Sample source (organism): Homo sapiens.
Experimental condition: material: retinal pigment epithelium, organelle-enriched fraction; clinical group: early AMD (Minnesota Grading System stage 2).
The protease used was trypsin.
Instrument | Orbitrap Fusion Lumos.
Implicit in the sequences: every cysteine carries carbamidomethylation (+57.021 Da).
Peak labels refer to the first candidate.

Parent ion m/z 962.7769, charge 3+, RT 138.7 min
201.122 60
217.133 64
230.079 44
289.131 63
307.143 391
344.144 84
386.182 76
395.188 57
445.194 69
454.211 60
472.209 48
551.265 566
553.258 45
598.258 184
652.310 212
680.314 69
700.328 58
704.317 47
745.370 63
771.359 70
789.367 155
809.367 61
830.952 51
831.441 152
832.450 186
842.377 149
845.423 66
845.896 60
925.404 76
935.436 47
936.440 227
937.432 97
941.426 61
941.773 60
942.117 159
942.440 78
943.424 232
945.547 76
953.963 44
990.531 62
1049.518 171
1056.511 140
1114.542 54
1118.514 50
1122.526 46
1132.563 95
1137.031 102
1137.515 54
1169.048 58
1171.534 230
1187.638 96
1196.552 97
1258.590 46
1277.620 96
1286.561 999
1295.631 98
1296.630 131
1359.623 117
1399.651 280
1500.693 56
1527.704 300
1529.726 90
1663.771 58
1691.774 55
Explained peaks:
b12: 1286.561
y4: 551.265
y2: 307.143
b14: 1527.704
b13: 1399.651
b9: 943.424
b11: 1171.534
y7: 936.440
y5: 652.310
b6: 598.258
y8: 1049.518
y6: 789.367
b8: 842.377
b10: 1056.511
y10: 1359.623
y9: 1196.552
y9-CH4SO: 1132.563
internal LDD: 344.144
y6-H2O(2+): 386.182
b9-H2O: 925.404
y6-H2O: 771.359
y10(2+): 680.314
internal TLDD: 445.194
y2-H2O: 289.131
y3: 454.211
b15(2+): 845.896
b13(2+): 700.328
y6(2+): 395.188
b9(2+): 472.209
Proposed peptide: [-17.0265]-QAGSDRPFTLDDLQYM[+15.9949]IFHTPFCK
ID confidence: 0.99
Chemical formula: C130H188N32O39S2; Calculated mass: 2885.3153 Da; Backbone bonds with an ion: 16 of 23; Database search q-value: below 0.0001; Neutral mass: 2885.309 Da; Order not shown by the fragments: Q1-R6, P7-F8, C23-K24